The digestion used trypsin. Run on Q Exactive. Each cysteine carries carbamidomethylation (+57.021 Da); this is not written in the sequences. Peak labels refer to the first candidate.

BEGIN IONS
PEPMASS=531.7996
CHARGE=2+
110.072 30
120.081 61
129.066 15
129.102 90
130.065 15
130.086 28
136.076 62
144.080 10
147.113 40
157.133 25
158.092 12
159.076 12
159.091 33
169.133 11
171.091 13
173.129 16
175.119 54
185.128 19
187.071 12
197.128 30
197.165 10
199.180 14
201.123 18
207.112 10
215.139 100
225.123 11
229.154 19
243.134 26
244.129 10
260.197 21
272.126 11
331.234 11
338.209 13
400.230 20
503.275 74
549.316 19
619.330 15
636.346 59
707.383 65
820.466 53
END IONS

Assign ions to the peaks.
y1 +R (175.12) | y4 +FNL (549.32) | y5 +S (636.35) | y6 +A (707.38) | y7 +L (820.47) | b2 +EI (243.13) | y1-NH3 (158.09) | b2-H2O (225.12) | b3-H2O (338.21) | a2 (215.14) | internal LA-CO (157.13) | internal AS (159.08) | internal LA (185.13) | immonium F (120.08)

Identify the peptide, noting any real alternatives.
1. EILASFNLR (very strong, 99%)

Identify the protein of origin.
AAA+ ATPase domain-containing protein (NCU06393, Q7S9F4), residues 389 to 397.